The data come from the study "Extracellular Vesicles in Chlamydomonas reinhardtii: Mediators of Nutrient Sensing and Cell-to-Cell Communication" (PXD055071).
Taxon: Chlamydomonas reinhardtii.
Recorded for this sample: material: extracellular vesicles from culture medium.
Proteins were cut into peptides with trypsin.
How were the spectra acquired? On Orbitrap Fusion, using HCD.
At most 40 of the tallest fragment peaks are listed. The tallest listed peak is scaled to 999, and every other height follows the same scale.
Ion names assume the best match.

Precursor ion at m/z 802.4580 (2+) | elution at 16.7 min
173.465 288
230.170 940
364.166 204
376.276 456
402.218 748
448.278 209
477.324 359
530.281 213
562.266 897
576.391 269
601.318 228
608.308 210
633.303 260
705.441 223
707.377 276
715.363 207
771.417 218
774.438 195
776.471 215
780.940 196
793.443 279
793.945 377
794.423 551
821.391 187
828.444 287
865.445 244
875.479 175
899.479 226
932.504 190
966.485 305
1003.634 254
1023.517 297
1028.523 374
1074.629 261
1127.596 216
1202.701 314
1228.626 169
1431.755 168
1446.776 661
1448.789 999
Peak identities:
| m/z | ion |
|---|---|
| 376.276 | y1 +K(+229.16) |
| 477.324 | y2 +T |
| 576.391 | y3 +V |
| 705.441 | y4 +E |
| 776.471 | y5 +A |
| 1074.629 | y9 |
| 1202.701 | y10 +Q |
| 402.218 | b2 +(+229.16)-GD |
| 530.281 | b3 +Q |
| 601.318 | b4 +A |
| 715.363 | b6 +GG |
| 828.444 | b7 +L |
| 899.479 | b8 +A |
| 1028.523 | b9 +E |
| 1127.596 | b10 +V |
| 1228.626 | b11 +T |
| 793.443 | prec-H2O++ |
| 793.945 | prec-NH3++ |
| 230.170 | tag ion |
Peptide call: (+229.16)-GDQAGGLAEVTK(+229.16), firm
Calculated mass: 1602.8983 Da
Error: +2.0 ppm
Intensity explained: 48%
Bonds covered: 9 of 11
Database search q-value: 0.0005
Neutral mass: 1602.901 Da